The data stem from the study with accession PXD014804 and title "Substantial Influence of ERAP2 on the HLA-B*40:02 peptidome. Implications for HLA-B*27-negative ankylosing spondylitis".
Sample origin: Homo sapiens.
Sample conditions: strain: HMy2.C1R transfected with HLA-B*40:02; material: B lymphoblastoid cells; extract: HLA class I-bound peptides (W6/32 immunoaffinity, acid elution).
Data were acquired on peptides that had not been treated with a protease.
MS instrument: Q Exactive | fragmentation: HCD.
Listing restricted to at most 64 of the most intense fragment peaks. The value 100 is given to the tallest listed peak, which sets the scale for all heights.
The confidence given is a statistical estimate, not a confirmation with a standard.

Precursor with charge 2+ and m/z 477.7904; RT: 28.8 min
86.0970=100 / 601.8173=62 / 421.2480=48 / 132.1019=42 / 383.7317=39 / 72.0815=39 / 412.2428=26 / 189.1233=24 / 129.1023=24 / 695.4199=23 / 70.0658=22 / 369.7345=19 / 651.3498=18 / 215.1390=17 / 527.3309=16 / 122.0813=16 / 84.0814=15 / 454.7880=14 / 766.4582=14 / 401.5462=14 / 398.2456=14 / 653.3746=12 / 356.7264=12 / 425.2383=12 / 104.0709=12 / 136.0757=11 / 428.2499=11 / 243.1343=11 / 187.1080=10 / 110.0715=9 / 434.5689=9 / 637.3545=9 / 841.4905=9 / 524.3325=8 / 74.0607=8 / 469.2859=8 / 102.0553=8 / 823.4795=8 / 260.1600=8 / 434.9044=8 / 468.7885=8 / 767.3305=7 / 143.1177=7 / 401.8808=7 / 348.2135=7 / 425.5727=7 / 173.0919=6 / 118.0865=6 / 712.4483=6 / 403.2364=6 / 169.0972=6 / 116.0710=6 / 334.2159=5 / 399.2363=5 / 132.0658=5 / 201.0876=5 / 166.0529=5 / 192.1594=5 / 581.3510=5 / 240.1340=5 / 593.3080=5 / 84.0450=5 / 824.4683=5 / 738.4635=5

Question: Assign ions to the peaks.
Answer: Imm-L/I (86.0970), y8++ (421.2480), y1 (132.1019), b7++ (383.7317), b8++ (412.2428), y2 (189.1233), b6 (695.4199), Imm-P (70.0658), a2 (215.1390), b4 (527.3309), Imm-K-NH3 (84.0814), b7 (766.4582), y7++ (356.7264), y5 (428.2499), b2 (243.1343), y8 (841.4905), precursor-H2O++ isotope (469.2859), Imm-E (102.0553), b8 (823.4795), y3 (260.1600), precursor-H2O++ (468.7885), b6++ (348.2135), y7 (712.4483), b8-H2O++ (403.2364), PA internal (169.0972), b3 (399.2363), PAA internal (240.1340), Imm-E-H2O (84.0450), y8-NH3 (824.4683), a7 (738.4635)

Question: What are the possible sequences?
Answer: LERKPAAGL (99%)

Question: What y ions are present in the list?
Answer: y1, y2, y3, y5, y7 and y8.